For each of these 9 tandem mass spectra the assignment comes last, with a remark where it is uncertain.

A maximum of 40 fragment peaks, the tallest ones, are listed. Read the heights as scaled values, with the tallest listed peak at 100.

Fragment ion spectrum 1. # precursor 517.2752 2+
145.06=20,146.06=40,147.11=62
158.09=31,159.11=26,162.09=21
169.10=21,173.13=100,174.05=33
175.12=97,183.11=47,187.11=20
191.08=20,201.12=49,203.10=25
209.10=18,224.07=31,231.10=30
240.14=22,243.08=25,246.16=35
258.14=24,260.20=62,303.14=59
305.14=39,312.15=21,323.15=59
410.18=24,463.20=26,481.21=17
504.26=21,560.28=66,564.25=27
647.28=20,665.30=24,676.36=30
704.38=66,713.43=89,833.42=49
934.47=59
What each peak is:
- 147.11: y1
- 173.13: a2
- 183.11: b2-H2O
- 201.12: b2
- 260.20: y2
- 312.15: b3-H2O
- 504.26: y4
- 704.38: y6
- 833.42: y7
- 934.47: y8
Proposed peptide: VTESIEDIK [very strong]
Precursor mass error: +1.9 ppm | Cleavages seen: 6 of 8 | From protein: Zinc finger MYM-type protein 4 (ZMYM4, Q5VZL5)

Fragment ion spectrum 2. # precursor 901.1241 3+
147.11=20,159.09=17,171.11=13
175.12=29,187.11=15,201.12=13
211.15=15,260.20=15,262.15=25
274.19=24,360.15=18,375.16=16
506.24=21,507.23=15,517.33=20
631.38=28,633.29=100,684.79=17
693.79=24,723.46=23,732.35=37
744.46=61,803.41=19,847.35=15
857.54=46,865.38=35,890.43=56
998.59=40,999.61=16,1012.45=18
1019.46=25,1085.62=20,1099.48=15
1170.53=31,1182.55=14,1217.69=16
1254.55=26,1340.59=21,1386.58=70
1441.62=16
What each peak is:
- 147.11: y1
- 171.11: int(GL)
- 260.20: y2
- 360.15: int(PFD)
- 506.24: b4
- 507.23: int(PFDF)
- 517.33: y5
- 631.38: y6
- 684.79: b12-H2O^2
- 732.35: b6-H2O
- 744.46: y7
- 857.54: y8
- 865.38: b7
- 1012.45: b8
- 1099.48: b9
- 1170.53: b10
- 1254.55: b11-NH3
- 1386.58: b12
Proposed peptide: EGYRPFDFSATDVMDIIINSGLIK [very strong]
Precursor mass error: +1.3 ppm | Cleavages seen: 12 of 23 | From protein: L-2-hydroxyglutarate dehydrogenase, mitochondrial (L2HGDH, Q9H9P8)

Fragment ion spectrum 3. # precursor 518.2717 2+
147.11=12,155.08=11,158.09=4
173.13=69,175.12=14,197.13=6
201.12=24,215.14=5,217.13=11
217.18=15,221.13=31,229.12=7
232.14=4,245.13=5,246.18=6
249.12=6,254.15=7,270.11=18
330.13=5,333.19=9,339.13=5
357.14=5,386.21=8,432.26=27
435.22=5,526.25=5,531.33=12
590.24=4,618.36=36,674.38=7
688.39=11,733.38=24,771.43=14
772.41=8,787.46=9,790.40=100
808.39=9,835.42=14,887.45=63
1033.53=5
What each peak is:
- 147.11: y1
- 173.13: a2
- 201.12: b2
- 246.18: y2
- 330.13: int(AEE)
- 688.39: y6
- 771.43: y7-CH4SO
- 835.42: y7
Proposed peptide: SIM[Oxidation]AEELVK [moderate]

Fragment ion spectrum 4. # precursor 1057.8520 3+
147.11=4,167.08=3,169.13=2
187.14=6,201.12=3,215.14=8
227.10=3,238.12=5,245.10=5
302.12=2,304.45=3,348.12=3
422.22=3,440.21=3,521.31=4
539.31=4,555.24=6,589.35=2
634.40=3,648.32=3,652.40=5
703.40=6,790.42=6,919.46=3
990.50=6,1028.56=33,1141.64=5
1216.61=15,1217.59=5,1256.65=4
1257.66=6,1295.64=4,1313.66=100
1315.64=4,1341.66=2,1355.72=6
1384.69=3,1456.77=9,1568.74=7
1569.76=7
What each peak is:
- 147.11: y1
- 201.12: int(IS)
- 227.10: int(PE)
- 245.10: int(PM[Oxidation])
- 302.12: int(GPM[Oxidation])
- 422.22: y4
- 521.31: b6-H2O
- 539.31: b6
- 634.40: b7-H2O
- 648.32: y13-H2O^2
- 652.40: b7
- 703.40: y7
- 790.42: y8
- 919.46: y9
- 990.50: y10
- 1216.61: y12
- 1295.64: y13-H2O
- 1313.66: y13
- 1341.66: b14-H2O
- 1384.69: y14
Proposed peptide: ATGPVLISTADFEGPM[Oxidation]PSAPPEAESPLASTSK [strong]
Precursor mass error: +0.4 ppm | Cleavages seen: 11 of 31 | From protein: Biorientation of chromosomes in cell division protein 1-like 1 (BOD1L1, Q8NFC6)

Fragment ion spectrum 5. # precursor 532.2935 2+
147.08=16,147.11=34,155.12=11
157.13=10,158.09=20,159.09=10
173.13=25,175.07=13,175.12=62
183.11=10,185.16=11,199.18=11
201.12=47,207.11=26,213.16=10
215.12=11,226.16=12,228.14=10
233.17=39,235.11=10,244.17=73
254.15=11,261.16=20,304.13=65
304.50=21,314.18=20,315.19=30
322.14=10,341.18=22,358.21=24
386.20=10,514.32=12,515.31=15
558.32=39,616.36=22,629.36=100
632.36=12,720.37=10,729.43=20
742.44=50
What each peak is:
- 147.08: a2
- 147.11: y1
- 173.13: int(SL-CO)
- 175.07: b2
- 183.11: int(SL-H2O)
- 201.12: int(SL)
- 207.11: int(SF-CO)
- 226.16: y2-H2O
- 228.14: int(LN)
- 233.17: int(FL-CO)
- 235.11: int(SF)
- 244.17: y2
- 261.16: int(FL)
- 304.13: b3-H2O
- 315.19: y6^2
- 322.14: b3
- 341.18: y3-NH3
- 358.21: y3
- 386.20: int(ASLN)
- 558.32: y5
- 629.36: y6
- 742.44: y7
Proposed peptide: SSFLASLNPK [very strong]
Precursor mass error: +1.4 ppm | Cleavages seen: 7 of 9 | From protein: E3 ubiquitin-protein ligase TRIP12 (TRIP12, Q14669)

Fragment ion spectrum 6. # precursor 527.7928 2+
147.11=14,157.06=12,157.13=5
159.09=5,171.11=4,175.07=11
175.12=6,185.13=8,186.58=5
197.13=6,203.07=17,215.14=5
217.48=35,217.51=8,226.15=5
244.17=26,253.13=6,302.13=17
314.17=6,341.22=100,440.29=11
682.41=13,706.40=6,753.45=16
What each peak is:
- 147.11: y1
- 157.13: int(AL-CO)
- 171.11: int(VA)
- 175.07: a2
- 185.13: int(AL)
- 197.13: int(VP)
- 203.07: b2
- 226.15: y2-H2O
- 244.17: y2
- 302.13: b3
- 314.17: int(ALE)
- 341.22: y3
- 440.29: y4
- 682.41: y6
- 753.45: y7
Proposed peptide: SDVALEVPPK [very strong]
Precursor mass error: +0.4 ppm | Cleavages seen: 7 of 9 | From protein: Lymphoid-specific helicase (HELLS, Q9NRZ9)

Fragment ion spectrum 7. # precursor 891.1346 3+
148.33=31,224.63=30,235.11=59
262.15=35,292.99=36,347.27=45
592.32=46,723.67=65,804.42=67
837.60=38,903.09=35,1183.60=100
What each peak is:
- 592.32: y5
- 1183.60: b11
Proposed peptide: TPVQLDLGDMLAALEKQQQAM[Oxidation]KAR [very weak]; alternatively TPVQLDLGDM[Oxidation]LAALEKQQQAMKAR [very weak]

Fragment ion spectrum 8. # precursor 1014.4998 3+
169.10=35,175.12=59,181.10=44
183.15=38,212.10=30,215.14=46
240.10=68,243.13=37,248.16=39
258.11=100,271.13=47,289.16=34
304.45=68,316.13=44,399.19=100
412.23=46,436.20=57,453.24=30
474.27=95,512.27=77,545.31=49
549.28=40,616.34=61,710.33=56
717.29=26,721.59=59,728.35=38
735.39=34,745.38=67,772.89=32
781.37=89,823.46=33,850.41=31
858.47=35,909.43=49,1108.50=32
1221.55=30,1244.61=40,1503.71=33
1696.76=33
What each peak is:
- 175.12: y1
- 215.14: a2
- 243.13: b2
- 289.16: y2
- 436.20: y3
- 549.28: y4
- 735.39: y6
- 850.41: y7
- 1221.55: y10
Proposed peptide: ELPAGINSIVAIASYTGYNQEDSVIM[Oxidation]NR [strong]
Precursor mass error: -1.2 ppm | Cleavages seen: 8 of 27 | From protein: DNA-directed RNA polymerase II subunit RPB2 (POLR2B, P30876)

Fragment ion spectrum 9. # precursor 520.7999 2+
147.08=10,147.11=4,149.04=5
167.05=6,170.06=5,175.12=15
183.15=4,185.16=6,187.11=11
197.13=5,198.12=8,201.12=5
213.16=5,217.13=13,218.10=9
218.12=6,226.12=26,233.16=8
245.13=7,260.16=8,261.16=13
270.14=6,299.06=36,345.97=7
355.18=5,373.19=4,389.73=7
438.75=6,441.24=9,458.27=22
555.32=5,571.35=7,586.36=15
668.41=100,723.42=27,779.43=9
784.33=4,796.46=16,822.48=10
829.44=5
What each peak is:
- 175.12: y1
- 187.11: int(VS)
- 197.13: int(PV)
- 198.12: int(PQ-CO)
- 217.13: a2
- 226.12: int(PQ)
- 245.13: b2
- 355.18: b3-H2O
- 373.19: b3
- 389.73: y7-H2O^2
- 438.75: y8-NH3^2
- 441.24: y4-NH3
- 458.27: y4
- 571.35: y5
- 668.41: y6
- 779.43: b7
- 796.46: y7
Proposed peptide: FPQPIPVSR [very strong]
Precursor mass error: +3.6 ppm | Cleavages seen: 6 of 8 | From protein: Mediator of RNA polymerase II transcription subunit 1 (MED1, Q15648)

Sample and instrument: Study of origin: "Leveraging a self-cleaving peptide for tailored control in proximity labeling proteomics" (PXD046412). The sample derives from Homo sapiens. The digest was prepared with trypsin. Instrument | Q Exactive HF. Where isotope peaks gave a fragment's charge, it was converted to its singly charged m/z.